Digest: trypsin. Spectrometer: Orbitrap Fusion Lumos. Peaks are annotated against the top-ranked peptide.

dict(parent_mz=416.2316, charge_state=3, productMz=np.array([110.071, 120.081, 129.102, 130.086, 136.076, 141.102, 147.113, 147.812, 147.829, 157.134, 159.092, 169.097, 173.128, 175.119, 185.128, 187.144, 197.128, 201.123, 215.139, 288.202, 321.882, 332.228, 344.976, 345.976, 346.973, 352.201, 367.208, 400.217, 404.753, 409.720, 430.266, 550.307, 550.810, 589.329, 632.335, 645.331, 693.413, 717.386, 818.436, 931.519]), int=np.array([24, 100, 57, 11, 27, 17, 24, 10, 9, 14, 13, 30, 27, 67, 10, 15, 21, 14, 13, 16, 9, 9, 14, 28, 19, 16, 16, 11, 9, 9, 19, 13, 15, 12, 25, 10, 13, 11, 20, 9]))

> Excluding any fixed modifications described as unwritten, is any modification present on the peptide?
Yes. The peptide carries the following: carbamidomethylation on K9.

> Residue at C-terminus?
K, lysine.

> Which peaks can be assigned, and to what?
- 147.113: y1 +K
- 332.228: y2 +K[Carbamidomethyl]
- 589.329: y4 +EQ
- 717.386: y5 +Q
- 818.436: y6 +T
- 409.720: y6++
- 931.519: y7 +L
- 550.307: y9++ +PA
- 367.208: y9+++
- 129.102: y1-H2O
- 130.086: y1-NH3
- 120.081: immonium F
- 550.810: y9++ isotope

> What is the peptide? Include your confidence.
FPALTQEQK[Carbamidomethyl]K (probable)